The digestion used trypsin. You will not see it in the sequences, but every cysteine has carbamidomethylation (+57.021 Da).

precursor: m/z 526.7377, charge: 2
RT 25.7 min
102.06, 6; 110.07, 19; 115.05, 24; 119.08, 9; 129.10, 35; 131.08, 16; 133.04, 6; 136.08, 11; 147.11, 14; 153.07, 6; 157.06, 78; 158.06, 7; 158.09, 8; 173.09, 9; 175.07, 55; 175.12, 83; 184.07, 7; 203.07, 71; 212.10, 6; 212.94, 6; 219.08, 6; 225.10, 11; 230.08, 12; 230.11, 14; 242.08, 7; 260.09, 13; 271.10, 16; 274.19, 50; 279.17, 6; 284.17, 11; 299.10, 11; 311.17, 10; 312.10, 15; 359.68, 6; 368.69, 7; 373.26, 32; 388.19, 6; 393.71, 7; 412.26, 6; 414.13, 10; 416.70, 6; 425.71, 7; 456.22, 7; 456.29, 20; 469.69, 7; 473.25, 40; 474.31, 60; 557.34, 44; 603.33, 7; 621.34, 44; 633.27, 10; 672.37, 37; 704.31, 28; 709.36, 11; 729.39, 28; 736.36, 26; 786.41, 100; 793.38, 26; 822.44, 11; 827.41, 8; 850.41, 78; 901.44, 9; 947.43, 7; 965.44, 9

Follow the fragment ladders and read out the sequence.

For precursor m/z 526.7377 and charge 2+: neutral mass 1051.461 Da.

y ions, from the C-terminus, starting at water plus a proton (19.018):
y1 175.12: +156.10 = R
y2 274.19: +99.07 = V
y3 373.26: +99.07 = V
y4 474.31: +101.05 = T
y5 621.34: +147.03 = M(+15.99)
y6 736.36: +115.02 = D
y7 793.38: +57.02 = G
y8 850.41: +57.03 = G
y9 965.44: +115.03 = D
From the last y ion up to MH+: 87.03 = S

b-ion ladder, read starting at the N-terminus, from a single proton (1.007):
b2 203.07: +202.06 = tentatively A + M, or D + S, order unknown
b3 260.09: +57.02 = G

This spectrum was matched to SDGGDM(ox)TVVR, which has a computed mass of 1051.460 Da.

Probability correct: 99%
Ion assignments:
115.05	int. GG
158.09	y1-NH3+
175.07	a2+
175.12	y1+
203.07	b2+
230.08	int. DGG
242.08	b3-H2O+
260.09	b3+
274.19	y2+
279.17	y5-CH4SO++
299.10	b4-H2O+
311.17	y5++
359.68	y6-H2O++
368.69	y6++
373.26	y3+
388.19	y7-H2O++
393.71	y8-CH4SO++
414.13	b5-H2O+
416.70	y8-H2O++
425.71	y8++
456.29	y4-H2O+
474.31	y4+
557.34	y5-CH4SO+
603.33	y5-H2O+
621.34	y5+
672.37	y6-CH4SO+
729.39	y7-CH4SO+
736.36	y6+
786.41	y8-CH4SO+
793.38	y7+
850.41	y8+
901.44	y9-CH4SO+
947.43	y9-H2O+
965.44	y9+